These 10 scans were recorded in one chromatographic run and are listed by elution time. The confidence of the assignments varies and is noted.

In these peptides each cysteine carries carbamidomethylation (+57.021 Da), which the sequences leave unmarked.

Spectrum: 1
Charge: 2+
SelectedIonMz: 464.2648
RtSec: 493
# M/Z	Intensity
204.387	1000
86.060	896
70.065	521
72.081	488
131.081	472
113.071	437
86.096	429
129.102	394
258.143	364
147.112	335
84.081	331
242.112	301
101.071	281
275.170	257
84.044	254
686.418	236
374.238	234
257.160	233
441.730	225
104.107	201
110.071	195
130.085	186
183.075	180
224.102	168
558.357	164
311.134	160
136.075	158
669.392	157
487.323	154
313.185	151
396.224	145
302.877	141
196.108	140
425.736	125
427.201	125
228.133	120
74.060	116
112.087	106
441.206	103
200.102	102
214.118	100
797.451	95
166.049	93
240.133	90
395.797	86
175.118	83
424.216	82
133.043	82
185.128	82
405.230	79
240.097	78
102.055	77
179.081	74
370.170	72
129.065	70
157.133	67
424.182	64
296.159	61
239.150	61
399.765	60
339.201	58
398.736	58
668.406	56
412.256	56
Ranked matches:
- [Acetyl]-AQQALVQK (85%)
Chemical formula: C40H70N12O13
Fragment annotation:
imm V: 72.081
imm Q-NH3: 84.044
imm K-NH3: 84.081
a1: 86.060
imm L/I: 86.096
imm Q: 101.071
y1-H2O: 129.102
y1-NH3: 130.085
y1: 147.112
a2: 214.118
b2-H2O: 224.102
b2: 242.112
y2-H2O: 257.160
y2-NH3: 258.143
y2: 275.170
internal QAL: 313.185
b3: 370.170
y3: 374.238
internal QALV: 412.256
b4-NH3: 424.182
b4: 441.206
y4: 487.323
y5: 558.357
y6-NH3: 669.392
y6: 686.418
y7-NH3: 797.451

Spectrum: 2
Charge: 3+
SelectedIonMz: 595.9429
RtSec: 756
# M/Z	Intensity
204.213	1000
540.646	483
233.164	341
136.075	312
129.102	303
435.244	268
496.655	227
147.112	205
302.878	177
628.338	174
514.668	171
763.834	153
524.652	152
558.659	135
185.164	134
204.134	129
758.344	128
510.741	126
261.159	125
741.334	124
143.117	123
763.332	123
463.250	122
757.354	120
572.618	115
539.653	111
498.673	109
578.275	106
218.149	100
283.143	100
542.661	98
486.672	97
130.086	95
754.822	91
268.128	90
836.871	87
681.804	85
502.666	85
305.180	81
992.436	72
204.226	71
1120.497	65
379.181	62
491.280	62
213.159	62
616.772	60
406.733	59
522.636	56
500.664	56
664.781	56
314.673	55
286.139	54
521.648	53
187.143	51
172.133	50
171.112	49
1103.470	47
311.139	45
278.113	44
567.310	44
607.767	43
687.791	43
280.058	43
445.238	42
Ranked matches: not identified

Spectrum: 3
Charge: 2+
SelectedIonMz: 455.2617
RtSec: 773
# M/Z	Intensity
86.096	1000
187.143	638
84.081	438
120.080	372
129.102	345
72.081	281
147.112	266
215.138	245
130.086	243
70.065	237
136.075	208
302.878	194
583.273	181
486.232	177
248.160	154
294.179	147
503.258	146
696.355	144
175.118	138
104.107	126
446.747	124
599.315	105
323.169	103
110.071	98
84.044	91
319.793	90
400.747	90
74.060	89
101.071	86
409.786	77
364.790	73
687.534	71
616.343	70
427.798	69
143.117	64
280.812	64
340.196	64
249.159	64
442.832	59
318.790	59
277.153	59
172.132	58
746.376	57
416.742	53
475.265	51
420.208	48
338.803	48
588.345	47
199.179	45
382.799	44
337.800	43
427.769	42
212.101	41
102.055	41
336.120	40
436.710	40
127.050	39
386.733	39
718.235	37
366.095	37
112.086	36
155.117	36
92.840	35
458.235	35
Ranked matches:
- [Delta:H(2)C(2)]-KGQYIFK (85%)
Fragment annotation:
imm Q-NH3: 84.044
imm K-NH3: 84.081
imm L/I: 86.096
imm Q: 101.071
imm F: 120.080
y1-H2O: 129.102
y1-NH3: 130.086
imm Y: 136.075
y1: 147.112
b1: 155.117
y2-NH3: 277.153
y2: 294.179
b3-NH3: 323.169
b3: 340.196
precursor-NH3^2: 446.747
a4: 475.265
b4-NH3: 486.232
b4: 503.258
a5: 588.345
b5-NH3: 599.315
b5: 616.343
b6-NH3: 746.376

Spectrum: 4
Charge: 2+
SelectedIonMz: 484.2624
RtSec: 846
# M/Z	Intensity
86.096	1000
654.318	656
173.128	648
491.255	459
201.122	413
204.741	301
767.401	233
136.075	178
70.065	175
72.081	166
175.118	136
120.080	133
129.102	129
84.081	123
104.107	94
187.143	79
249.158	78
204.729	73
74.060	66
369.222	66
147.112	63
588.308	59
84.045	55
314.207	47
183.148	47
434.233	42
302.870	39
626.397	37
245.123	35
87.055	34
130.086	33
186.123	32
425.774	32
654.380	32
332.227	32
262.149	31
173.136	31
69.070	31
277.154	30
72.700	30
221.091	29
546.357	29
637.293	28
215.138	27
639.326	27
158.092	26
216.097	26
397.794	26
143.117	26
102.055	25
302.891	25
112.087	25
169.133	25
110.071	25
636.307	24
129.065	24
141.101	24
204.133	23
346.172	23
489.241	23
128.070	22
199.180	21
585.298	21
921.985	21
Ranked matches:
- TVLP[Oxidation]PDGPR (15%)
- TVLPP[Oxidation]DGPR (15%)
- TVLPPDGP[Oxidation]R (10%)
The fragments leave the site open.
Fragment annotation (top candidate):
imm P: 70.065
imm V: 72.081
a1: 74.060
imm L/I: 86.096
imm R-NH3: 112.087
y1-NH3: 158.092
a2: 173.128
y1: 175.118
b2: 201.122
b3: 314.207
y6-H2O: 636.307
y6-NH3: 637.293
b6: 639.326
y6: 654.318
y7: 767.401

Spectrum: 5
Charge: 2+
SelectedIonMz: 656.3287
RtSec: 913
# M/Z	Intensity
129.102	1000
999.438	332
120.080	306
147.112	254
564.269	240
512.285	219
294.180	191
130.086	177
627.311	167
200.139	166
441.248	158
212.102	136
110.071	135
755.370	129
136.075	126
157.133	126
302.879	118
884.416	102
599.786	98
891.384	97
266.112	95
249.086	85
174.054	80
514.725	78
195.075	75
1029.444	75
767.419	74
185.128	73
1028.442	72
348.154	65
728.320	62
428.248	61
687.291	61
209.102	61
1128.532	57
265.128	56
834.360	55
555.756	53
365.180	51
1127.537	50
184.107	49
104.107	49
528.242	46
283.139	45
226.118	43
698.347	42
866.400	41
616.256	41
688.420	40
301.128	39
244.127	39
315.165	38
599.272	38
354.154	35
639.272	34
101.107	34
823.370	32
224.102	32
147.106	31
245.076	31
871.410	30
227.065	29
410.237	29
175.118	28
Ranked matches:
- IAKDEGAN[Deamidated]AFFK (99%)
Chemical formula: C60H90N14O19
Fragment annotation:
imm K: 101.107
imm F: 120.080
y1-H2O: 129.102
y1-NH3: 130.086
y1: 147.112
a2: 157.133
b2: 185.128
internal AK: 200.139
internal DE-H2O: 227.065
internal KD: 244.127
internal DE: 245.076
y2: 294.180
internal AKD: 315.165
b4-H2O: 410.237
b4: 428.248
y3: 441.248
y4: 512.285
y10-NH3^2: 555.756
y10^2: 564.269
y11^2: 599.786
y5: 627.311
y6: 698.347
y7: 755.370
y8-H2O: 866.400
b9: 871.410
y8: 884.416
y9: 999.438
y10: 1127.537
y10 iso1: 1128.532

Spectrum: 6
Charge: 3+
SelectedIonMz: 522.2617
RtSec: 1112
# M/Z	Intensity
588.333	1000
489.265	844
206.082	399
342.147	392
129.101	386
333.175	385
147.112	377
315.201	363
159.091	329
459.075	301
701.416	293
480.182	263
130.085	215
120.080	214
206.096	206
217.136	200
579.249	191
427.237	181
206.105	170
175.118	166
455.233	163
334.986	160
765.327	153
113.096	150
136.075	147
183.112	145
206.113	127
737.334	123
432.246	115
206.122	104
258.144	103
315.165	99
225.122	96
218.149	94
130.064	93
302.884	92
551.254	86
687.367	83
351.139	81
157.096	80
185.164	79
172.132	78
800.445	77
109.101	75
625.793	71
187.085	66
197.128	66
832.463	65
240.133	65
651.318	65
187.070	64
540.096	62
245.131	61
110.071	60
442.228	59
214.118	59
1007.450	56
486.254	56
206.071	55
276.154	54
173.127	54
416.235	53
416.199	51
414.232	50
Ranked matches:
- RGDEVWIEKDPAK plus a sodium ion in place of a proton (+21.982 Da), site not determined (90%)
Fragment annotation:
y1-H2O: 129.101
y1-NH3: 130.085
y1: 147.112
imm W: 159.091
y2: 218.149
y3: 315.201
b3: 351.139
b4: 480.182
internal IEKD: 486.254
a5: 551.254
b5: 579.249
b10^2: 625.793
y6: 687.367
a6: 737.334
b6: 765.327
y7: 800.445
b8: 1007.450

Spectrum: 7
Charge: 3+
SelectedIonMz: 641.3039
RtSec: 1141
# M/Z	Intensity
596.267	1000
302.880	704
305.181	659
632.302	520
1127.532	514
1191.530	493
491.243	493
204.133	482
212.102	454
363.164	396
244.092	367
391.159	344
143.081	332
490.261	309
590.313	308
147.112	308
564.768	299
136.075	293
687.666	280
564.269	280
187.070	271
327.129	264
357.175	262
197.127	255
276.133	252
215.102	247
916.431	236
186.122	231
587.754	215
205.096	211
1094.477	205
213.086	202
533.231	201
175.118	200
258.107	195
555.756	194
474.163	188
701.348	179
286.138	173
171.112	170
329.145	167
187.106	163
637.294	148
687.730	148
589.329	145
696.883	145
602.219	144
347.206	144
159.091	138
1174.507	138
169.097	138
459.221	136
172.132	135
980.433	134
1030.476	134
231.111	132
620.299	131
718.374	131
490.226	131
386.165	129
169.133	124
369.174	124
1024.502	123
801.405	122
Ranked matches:
- AAVDAGFVPNDM[Oxidation]QVGQ[Deamidated]TGK (90%)
- AAVDAGFVPNDM[Oxidation]Q[Deamidated]VGQTGK (5%)
The fragments leave the site open.
Chemical formula: C81H128N22O30S
Fragment annotation (top candidate):
b2: 143.081
y1: 147.112
y2-H2O: 186.122
y2-NH3: 187.106
y2: 204.133
internal DAG: 244.092
internal AGF: 276.133
internal AVD: 286.138
y3: 305.181
internal PND: 327.129
b4: 357.175
internal DAGF: 391.159
internal PNDM[Oxidation]: 474.163
y5: 491.243
y11-CH4SO^2: 564.269
y11-CH4SO^2 iso1: 564.768
y11-NH3^2: 587.754
y6: 590.313
y11^2: 596.267
internal PNDM[Oxidation]Q: 602.219
b7: 632.302
y12-NH3^2: 637.294
y7-NH3: 701.348
y7: 718.374
y8-CH4SO: 801.405
y9-CH4SO: 916.431
y9: 980.433
y10-CH4SO: 1030.476
y10: 1094.477
y11-CH4SO: 1127.532
y11-NH3: 1174.507
y11: 1191.530

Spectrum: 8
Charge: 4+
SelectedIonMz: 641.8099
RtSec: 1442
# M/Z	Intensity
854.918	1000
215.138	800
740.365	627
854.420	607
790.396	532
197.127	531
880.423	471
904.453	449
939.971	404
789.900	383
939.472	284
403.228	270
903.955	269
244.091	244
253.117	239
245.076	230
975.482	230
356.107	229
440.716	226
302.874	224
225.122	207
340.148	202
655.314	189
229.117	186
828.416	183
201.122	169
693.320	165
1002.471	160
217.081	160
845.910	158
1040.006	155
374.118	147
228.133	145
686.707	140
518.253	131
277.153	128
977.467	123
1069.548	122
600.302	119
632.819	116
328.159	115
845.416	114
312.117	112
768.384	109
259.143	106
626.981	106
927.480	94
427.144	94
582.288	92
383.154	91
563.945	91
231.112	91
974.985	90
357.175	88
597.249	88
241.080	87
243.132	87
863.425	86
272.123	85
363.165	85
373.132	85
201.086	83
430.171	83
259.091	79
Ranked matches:
- EIDQEAAVEVSQLRDPQHDLDR via the M+1 peak (30%)
Fragment annotation:
a2: 215.138
b2-H2O: 225.122
b2: 243.132
internal EAA: 272.123
y5^2: 328.159
b3-H2O: 340.148
internal IDQ: 357.175
internal DQE: 373.132
y3: 403.228
y7^2: 440.716
y4: 518.253
b5-H2O: 597.249
y10^2: 632.819
y5: 655.314
y12^2: 740.365
y13^2: 789.900
y13^2 iso1: 790.396
y14-H2O^2: 845.416
y14-NH3^2: 845.910
y14^2: 854.420
y14^2 iso1: 854.918
y7: 880.423
y15^2: 903.955
y15^2 iso1: 904.453
y16^2: 939.472
y16^2 iso1: 939.971
y17^2: 974.985
y17^2 iso1: 975.482

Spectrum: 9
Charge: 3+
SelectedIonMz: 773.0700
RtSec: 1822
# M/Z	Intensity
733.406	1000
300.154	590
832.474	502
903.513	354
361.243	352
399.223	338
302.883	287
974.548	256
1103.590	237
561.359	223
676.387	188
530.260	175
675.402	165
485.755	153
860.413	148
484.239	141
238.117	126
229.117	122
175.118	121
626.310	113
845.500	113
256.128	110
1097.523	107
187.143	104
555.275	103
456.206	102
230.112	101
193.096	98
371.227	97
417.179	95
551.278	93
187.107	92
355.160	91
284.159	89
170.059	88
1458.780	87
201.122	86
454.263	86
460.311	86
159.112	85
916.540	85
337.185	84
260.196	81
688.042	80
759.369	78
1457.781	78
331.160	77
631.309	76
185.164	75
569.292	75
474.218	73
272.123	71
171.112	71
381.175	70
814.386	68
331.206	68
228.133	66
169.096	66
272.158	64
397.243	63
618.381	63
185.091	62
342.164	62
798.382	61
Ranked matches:
- ADIVMTQTPASVSEP[Oxidation]VGGTVTIK (70%)
Fragment annotation:
internal PAS-H2O: 238.117
internal PAS: 256.128
y2: 260.196
a3: 272.158
b3: 300.154
internal TQT: 331.160
internal EP[Oxidation]V: 342.164
y3: 361.243
a4: 371.227
b4: 399.223
y4: 460.311
b5: 530.260
y5: 561.359
y6: 618.381
b6: 631.309
y7: 675.402
b7: 759.369
b8: 860.413
b11-H2O: 1097.523
y11: 1103.590
y15: 1457.781
y15 iso1: 1458.780

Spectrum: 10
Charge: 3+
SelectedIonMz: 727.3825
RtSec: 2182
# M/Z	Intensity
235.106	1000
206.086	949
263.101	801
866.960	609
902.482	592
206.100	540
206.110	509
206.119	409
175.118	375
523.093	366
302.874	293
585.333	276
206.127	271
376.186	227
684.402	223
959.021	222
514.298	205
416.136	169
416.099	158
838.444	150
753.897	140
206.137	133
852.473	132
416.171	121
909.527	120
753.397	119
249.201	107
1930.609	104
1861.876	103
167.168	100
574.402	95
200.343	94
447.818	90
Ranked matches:
- DFLYRIIEELDVKPDGTR via the M+1 peak (60%)
Fragment annotation:
y1: 175.118
a2: 235.106
b2: 263.101
b3: 376.186
b12^2: 753.897
y15^2: 902.482
y16^2: 959.021

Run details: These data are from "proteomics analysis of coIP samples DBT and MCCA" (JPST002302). organism=Mus musculus. The sample: genotype: wild type; treatment: anti-DBT antibody pull-down. Protein digestion was performed with trypsin. Acquisition: HCD on Q Exactive.